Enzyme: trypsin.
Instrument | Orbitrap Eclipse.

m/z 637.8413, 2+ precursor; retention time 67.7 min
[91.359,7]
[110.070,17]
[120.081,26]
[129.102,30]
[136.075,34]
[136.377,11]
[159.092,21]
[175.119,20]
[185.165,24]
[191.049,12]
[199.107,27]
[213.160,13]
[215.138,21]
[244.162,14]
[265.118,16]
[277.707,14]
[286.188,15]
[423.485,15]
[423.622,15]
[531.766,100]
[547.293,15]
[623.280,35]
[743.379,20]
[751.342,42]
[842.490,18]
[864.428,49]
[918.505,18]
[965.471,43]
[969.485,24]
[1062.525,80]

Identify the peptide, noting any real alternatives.
- VLPTLQGEFDR: 99%

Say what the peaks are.
531.766 y9^2
1062.525 y9
864.428 y7
965.471 y8
751.342 y6
623.280 y5
199.107 int. PT
120.081 immonium F
185.165 a2
215.138 int. TL
175.119 y1
213.160 b2

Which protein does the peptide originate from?
Digestive organ expansion factor-like protein (TGME49_270960, S8EYG2), residues 1067 to 1077.